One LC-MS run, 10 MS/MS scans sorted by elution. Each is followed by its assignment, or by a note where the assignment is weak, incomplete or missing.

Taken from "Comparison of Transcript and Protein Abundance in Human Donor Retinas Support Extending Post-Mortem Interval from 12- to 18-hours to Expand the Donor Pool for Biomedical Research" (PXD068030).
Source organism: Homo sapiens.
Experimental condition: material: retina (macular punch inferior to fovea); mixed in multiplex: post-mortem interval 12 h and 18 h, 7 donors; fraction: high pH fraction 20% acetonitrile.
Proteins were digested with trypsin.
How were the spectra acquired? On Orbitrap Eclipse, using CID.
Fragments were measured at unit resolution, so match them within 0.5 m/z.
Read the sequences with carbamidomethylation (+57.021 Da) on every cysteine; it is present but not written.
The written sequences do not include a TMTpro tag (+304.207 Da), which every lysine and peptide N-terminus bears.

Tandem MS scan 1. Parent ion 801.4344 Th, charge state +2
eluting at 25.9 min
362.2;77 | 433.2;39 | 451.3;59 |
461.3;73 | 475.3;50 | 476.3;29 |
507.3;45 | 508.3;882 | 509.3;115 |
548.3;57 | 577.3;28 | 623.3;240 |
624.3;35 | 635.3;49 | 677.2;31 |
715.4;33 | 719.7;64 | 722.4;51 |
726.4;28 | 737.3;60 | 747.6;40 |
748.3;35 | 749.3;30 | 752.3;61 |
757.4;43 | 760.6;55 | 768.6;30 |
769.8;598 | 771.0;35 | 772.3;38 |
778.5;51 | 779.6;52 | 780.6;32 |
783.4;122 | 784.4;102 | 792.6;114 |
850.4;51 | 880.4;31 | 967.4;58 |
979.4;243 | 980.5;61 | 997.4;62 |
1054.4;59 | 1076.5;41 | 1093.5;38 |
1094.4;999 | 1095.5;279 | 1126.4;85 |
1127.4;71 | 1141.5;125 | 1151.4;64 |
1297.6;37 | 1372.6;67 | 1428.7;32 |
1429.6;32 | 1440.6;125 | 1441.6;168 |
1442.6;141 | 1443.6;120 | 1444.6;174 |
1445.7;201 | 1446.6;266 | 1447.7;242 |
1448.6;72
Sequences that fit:
1. GVSSSQEN[Deamidated]GK | 99%
Peak annotations:
  362.2 b1
  451.3 y1
  461.3 b2
  508.3 y2
  509.3 y2 M+1
  548.3 b3
  623.3 y3
  624.3 y3 M+1
  635.3 b4
  722.4 b5
  752.3 y4
  792.6 parent-H2O²⁺
  850.4 b6
  880.4 y5
  967.4 y6
  979.4 b7
  980.5 b7 M+1
  1054.4 y7
  1076.5 b8-H2O
  1094.4 b8
  1095.5 b8 M+1
  1141.5 y8
  1151.4 b9

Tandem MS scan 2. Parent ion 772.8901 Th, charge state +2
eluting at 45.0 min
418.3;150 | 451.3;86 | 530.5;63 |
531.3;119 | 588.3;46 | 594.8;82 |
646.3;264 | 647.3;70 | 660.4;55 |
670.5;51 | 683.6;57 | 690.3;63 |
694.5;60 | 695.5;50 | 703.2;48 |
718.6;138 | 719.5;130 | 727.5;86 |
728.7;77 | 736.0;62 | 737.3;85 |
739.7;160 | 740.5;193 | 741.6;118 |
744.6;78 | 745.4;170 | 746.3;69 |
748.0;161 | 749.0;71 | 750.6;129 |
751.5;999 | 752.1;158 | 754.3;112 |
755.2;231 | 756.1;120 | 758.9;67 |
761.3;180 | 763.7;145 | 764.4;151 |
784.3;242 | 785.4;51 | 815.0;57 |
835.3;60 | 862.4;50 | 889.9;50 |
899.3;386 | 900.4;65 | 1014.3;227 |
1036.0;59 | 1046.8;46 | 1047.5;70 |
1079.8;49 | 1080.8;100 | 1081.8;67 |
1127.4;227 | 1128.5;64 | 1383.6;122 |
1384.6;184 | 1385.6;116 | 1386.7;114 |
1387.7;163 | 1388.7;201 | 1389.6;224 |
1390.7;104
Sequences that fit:
1. IIN[Deamidated]DNATYCR | 99%
Peak annotations:
  418.3 b1
  531.3 b2
  646.3 b3
  647.3 b3 M+1
  761.3 b4
  763.7 parent-H2O²⁺
  784.3 y6
  785.4 y6 M+1
  899.3 y7
  900.4 y7 M+1
  1014.3 y8
  1047.5 b7
  1127.4 y9
  1128.5 y9 M+1

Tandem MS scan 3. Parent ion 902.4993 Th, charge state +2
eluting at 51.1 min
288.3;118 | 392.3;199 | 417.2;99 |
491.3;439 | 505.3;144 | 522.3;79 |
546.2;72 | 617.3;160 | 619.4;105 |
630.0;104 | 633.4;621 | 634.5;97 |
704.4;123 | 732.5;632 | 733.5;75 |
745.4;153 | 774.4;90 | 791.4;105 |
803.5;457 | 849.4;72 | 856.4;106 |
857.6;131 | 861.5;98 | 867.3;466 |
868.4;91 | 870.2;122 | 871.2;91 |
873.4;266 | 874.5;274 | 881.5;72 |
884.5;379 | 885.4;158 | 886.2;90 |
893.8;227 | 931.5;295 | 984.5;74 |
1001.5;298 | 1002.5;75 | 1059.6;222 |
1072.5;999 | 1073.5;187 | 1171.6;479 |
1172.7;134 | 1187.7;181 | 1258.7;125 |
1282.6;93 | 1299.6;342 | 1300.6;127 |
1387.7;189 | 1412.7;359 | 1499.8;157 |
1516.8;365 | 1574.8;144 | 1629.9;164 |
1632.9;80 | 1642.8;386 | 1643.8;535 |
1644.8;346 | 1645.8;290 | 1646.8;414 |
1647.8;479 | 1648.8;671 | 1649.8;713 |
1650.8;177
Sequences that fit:
1. SLQVAQQQAEELR | 99%
Peak annotations:
  288.3 y2
  392.3 b1
  417.2 y3
  505.3 b2
  546.2 y4
  617.3 y5
  633.4 b3
  634.5 b3 M+1
  704.4 a4
  732.5 b4
  733.5 b4 M+1
  745.4 y6
  803.5 b5
  856.4 y7-NH3
  873.4 y7
  893.8 parent-H2O²⁺
  931.5 b6
  984.5 y8-NH3
  1001.5 y8
  1002.5 y8 M+1
  1059.6 b7
  1072.5 y9
  1073.5 y9 M+1
  1171.6 y10
  1172.7 y10 M+1
  1187.7 b8
  1258.7 b9
  1282.6 y11-NH3
  1299.6 y11
  1300.6 y11 M+1
  1387.7 b10
  1412.7 y12
  1499.8 b11-NH3
  1516.8 b11
  1629.9 b12

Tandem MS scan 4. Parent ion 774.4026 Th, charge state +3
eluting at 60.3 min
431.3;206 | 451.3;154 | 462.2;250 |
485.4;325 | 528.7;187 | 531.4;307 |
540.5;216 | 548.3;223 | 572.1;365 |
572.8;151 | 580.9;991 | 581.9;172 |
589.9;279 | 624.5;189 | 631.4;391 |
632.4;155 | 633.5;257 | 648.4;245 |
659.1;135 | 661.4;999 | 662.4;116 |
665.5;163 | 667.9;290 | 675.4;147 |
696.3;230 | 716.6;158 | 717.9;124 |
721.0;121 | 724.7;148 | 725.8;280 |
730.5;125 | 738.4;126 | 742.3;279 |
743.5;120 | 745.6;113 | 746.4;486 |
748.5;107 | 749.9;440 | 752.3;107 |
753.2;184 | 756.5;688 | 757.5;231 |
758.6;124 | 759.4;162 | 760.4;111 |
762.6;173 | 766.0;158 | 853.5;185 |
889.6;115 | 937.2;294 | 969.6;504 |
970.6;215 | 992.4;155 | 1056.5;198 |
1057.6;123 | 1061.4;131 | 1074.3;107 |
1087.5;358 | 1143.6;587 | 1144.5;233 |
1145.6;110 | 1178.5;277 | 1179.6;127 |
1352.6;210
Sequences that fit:
1. ETIDNN[Deamidated]SVSSPLQSLQQR | 50%
2. ETIDN[Deamidated]NSVSSPLQSLQQR | 40%
Too few site-determining ions to place the modification firmly.
Peak annotations under the best match:
  431.3 y3
  485.4 y8²⁺
  572.1 y10²⁺
  624.5 b9-H2O²⁺
  631.4 y5
  632.4 y5 M+1
  633.5 b9²⁺
  648.4 b3
  665.5 y12²⁺
  667.9 b10-H2O²⁺
  742.3 y6-NH3
  743.5 y6-NH3 M+1
  759.4 y6
  889.6 b14²⁺
  937.2 b15-H2O²⁺
  969.6 y8
  970.6 y8 M+1
  992.4 b6
  1056.5 y9
  1057.6 y9 M+1
  1074.3 b17²⁺
  1143.6 y10
  1144.5 y10 M+1
  1178.5 b8
  1179.6 b8 M+1
  1352.6 b10

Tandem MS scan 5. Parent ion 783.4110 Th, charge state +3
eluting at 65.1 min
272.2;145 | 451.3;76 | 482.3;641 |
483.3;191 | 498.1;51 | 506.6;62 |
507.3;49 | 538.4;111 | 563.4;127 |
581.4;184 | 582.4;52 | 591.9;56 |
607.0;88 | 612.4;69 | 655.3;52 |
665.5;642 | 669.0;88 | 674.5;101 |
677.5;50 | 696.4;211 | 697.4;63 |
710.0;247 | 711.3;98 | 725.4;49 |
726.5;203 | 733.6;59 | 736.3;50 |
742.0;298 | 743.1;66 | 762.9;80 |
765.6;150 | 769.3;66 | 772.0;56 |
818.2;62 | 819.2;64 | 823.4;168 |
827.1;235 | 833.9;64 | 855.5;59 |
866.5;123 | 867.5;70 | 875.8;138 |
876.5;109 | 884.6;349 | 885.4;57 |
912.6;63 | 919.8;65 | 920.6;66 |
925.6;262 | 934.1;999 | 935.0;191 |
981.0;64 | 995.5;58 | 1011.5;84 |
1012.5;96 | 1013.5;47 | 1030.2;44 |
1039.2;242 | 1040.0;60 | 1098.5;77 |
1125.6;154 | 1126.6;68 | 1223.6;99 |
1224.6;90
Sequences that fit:
1. NEYGSR[Deamidated]IGGNEGIDVPIPR | 70%
2. N[Deamidated]EYGSRIGGNEGIDVPIPR | 20%
Too few site-determining ions to place the modification firmly.
Peak annotations under the best match:
  272.2 y2
  482.3 y4
  483.3 y4 M+1
  563.4 y5-H2O or b7²⁺
  581.4 y5
  582.4 y5 M+1
  591.9 b8²⁺
  612.4 y12²⁺
  677.5 b10²⁺
  696.4 y6
  697.4 y6 M+1
  711.3 b3
  742.0 b11²⁺
  827.1 b13²⁺
  855.5 b5
  866.5 y8
  867.5 y8 M+1
  884.6 b14²⁺
  934.1 b15²⁺
  1012.5 b6
  1013.5 b6 M+1
  1039.2 b17²⁺
  1125.6 b7
  1126.6 b7 M+1
  1223.6 y12
  1224.6 y12 M+1

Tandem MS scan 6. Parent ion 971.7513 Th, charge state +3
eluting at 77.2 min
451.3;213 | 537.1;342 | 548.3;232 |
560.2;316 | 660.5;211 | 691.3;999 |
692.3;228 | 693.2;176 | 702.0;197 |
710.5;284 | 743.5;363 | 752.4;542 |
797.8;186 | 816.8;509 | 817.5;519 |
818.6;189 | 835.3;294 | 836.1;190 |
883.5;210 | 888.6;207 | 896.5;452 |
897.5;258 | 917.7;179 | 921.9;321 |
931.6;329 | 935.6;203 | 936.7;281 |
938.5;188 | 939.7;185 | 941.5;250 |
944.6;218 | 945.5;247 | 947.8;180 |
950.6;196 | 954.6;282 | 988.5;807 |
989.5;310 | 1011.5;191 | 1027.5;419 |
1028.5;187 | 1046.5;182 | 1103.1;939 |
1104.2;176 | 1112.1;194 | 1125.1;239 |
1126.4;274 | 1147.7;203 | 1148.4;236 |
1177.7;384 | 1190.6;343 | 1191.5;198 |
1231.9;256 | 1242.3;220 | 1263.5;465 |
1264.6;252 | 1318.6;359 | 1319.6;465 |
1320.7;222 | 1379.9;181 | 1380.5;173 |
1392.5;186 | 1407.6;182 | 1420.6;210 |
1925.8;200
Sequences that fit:
1. GDFSGQMYETTEDCPSIMEQFH | 99%
Peak annotations:
  560.2 y4
  660.5 b9²⁺
  691.3 y5
  692.3 y5 M+1
  752.4 b11-H2O²⁺
  797.8 y13²⁺
  816.8 b12-H2O²⁺
  883.5 b13²⁺
  896.5 b6
  897.5 b6 M+1
  954.6 b14-H2O²⁺
  988.5 y8
  989.5 y8 M+1
  1027.5 b7
  1028.5 b7 M+1
  1046.5 b16-H2O²⁺
  1103.1 b17-H2O²⁺
  1112.1 b17²⁺
  1148.4 y9
  1177.7 b18²⁺
  1190.6 b8
  1191.5 b8 M+1
  1242.3 b19²⁺
  1263.5 y10
  1264.6 y10 M+1
  1319.6 b9
  1320.7 b9 M+1
  1379.9 b21²⁺
  1392.5 y11
  1420.6 b10
  1925.8 b14

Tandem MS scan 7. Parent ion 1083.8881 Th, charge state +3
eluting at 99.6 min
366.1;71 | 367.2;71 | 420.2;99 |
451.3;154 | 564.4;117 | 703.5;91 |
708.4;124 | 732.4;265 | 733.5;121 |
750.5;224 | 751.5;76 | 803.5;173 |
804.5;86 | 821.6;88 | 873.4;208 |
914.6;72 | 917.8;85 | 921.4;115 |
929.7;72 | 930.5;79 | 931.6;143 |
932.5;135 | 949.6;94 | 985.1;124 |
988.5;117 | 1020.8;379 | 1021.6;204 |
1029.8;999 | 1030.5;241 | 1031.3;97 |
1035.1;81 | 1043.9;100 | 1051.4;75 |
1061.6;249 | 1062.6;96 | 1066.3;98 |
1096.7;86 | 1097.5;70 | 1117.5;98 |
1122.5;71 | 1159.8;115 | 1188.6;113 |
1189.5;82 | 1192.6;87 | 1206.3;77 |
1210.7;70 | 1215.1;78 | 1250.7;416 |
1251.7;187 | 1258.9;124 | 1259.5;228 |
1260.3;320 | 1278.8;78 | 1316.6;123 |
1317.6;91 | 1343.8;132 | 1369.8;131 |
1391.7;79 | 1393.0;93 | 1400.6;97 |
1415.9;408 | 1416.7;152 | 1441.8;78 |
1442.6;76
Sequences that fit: none found

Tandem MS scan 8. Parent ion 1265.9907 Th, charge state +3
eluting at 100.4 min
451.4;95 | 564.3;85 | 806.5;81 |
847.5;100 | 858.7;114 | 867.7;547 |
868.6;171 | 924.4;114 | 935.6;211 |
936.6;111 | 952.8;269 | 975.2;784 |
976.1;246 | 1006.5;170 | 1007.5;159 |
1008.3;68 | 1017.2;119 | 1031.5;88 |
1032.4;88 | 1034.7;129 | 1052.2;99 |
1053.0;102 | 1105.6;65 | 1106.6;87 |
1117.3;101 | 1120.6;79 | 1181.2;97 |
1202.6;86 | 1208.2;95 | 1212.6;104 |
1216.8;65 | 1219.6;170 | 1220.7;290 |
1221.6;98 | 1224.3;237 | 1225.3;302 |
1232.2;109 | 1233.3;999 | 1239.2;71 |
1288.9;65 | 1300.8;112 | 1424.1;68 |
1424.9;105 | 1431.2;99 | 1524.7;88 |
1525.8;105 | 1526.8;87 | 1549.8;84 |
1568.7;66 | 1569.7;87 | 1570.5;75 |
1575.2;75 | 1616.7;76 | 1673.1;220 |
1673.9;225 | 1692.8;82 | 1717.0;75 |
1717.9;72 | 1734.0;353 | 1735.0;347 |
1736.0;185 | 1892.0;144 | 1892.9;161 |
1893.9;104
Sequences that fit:
1. EVLVEDMVSQEEAQGLPSSELDAVENQLK picked at isotope +1 | 95%
Peak annotations:
  451.4 y1
  564.3 y2
  806.5 y4
  867.7 y13²⁺
  924.4 y14²⁺
  935.6 y5
  936.6 y5 M+1
  952.8 y15²⁺
  975.2 b15²⁺
  1031.5 b16²⁺
  1034.7 y6
  1052.2 y17²⁺
  1105.6 y7
  1120.6 b7
  1181.2 y19²⁺
  1202.6 y8-H2O or b8-NH3
  1219.6 b8
  1220.7 y8
  1221.6 y8 M+1
  1288.9 y21²⁺
  1431.2 b24²⁺
  1525.8 y25²⁺
  1549.8 y11
  1575.2 y26²⁺
  1616.7 b27²⁺
  1673.1 b28²⁺ or y28-NH3²⁺
  1692.8 b12
  1717.0 y13-NH3
  1717.9 y13-NH3 M+1
  1734.0 y13
  1735.0 y13 M+1
  1892.0 b14
  1892.9 b14 M+1

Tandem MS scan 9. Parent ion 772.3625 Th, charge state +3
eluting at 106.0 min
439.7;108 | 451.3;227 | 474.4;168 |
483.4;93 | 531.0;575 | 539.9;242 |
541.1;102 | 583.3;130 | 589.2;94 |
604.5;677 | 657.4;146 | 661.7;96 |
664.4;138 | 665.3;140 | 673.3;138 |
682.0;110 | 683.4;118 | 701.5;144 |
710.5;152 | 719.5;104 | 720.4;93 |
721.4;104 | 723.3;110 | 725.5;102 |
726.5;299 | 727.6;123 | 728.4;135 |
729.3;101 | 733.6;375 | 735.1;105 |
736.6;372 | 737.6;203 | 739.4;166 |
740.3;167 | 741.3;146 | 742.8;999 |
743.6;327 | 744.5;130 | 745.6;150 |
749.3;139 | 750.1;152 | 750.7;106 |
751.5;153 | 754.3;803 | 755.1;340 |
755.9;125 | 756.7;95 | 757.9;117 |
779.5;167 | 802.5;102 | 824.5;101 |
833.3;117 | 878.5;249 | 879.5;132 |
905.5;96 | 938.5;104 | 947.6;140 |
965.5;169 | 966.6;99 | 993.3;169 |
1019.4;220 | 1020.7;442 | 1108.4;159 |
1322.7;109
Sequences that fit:
1. DYPVVSIEDPFDQDDWA | 90%
Peak annotations:
  583.3 b2
  604.5 b8²⁺
  701.5 b10-H2O²⁺
  710.5 b10²⁺
  749.3 y6
  751.5 a4
  779.5 b4
  878.5 b5
  879.5 b5 M+1
  905.5 b13²⁺
  965.5 b6
  966.6 b6 M+1
  993.3 y8
  1020.7 b15²⁺
  1108.4 y9
  1322.7 b9

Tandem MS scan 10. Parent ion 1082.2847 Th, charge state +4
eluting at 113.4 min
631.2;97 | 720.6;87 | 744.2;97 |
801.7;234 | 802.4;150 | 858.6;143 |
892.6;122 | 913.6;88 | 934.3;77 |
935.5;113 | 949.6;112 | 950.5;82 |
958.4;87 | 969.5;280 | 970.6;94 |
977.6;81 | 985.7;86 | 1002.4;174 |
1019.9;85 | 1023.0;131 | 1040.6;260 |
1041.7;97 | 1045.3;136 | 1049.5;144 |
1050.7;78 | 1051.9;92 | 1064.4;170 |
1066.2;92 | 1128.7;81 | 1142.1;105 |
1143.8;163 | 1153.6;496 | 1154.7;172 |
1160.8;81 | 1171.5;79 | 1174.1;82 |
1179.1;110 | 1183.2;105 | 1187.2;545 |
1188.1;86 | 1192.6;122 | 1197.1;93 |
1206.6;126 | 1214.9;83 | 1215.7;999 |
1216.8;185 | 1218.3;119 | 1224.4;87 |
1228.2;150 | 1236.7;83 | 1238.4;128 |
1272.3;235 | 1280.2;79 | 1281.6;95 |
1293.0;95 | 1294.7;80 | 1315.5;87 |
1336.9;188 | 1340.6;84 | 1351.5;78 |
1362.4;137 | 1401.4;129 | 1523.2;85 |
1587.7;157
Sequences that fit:
1. TGDDYIAIGADEEELGSQIEEAIYQEIRN[Deamidated]TDMK | 85%
2. anything else | 15%
Peak annotations:
  858.6 y11²⁺
  913.6 y5
  969.5 b6
  970.6 b6 M+1
  977.6 b16²⁺ or y22³⁺
  1023.0 y14²⁺
  1040.6 b7
  1041.7 b7 M+1
  1143.8 y16²⁺
  1153.6 b8
  1154.7 b8 M+1
  1187.2 y17²⁺
  1192.6 b9-H2O
  1215.7 y18²⁺
  1272.3 y19²⁺
  1281.6 b10
  1294.7 y8-NH3
  1336.9 y20²⁺
  1401.4 y21²⁺
  1523.2 y23²⁺
  1587.7 y25²⁺